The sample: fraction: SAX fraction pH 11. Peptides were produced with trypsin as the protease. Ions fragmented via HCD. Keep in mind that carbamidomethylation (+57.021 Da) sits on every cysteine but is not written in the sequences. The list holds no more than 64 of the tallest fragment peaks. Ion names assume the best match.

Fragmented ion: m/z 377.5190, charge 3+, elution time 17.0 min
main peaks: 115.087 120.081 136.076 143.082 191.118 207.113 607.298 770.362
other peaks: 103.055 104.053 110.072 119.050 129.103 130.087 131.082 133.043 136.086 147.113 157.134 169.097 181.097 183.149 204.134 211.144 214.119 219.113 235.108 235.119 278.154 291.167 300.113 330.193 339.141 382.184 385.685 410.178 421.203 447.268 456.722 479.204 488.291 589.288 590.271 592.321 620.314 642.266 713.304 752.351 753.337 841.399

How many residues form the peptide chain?
Its length is 10 residues.

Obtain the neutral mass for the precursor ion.
It comes to 1129.535 Da, via (m/z − 1.00728) × 3.

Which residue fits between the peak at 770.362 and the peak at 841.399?
The residue mass of alanine (A) is 71.037, which matches the gap of 71.037.

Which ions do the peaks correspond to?
120.081 Imm-F, 136.076 Imm-Y, 207.113 int AY-28, 115.087 int AA-28, 607.298 y5, 770.362 y6, 191.118 a2, 143.082 int AA, 129.103 y1-18, 841.399 y7, 385.685 y6(2+), 130.087 y1-17, 147.113 y1, 421.203 y7(2+), 219.113 b2, 447.268 y4, 456.722 y8(2+), 590.271 y5-17, 235.108 int AY, 753.337 y6-17, 589.288 y5-18, 214.119 int AAA, 291.167 y3, 133.043 Imm-C(cam), 204.134 y2, 752.351 y6-18

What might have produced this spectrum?
FAAAYCRSGK
P(correct): 99%

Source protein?
Pyruvate dehydrogenase E1 component subunit alpha, somatic form, mitochondrial (Pdha1, P35486), residues 268 to 277.

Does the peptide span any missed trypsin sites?
After R7; 1 in total.

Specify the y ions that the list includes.
y1, y2, y3, y4, y5, y6, y7 and y8.

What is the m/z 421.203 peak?
You are looking at y7(2+) at m/z 421.203, which corresponds to the last 7 residues (AYCRSGK), charge 2+.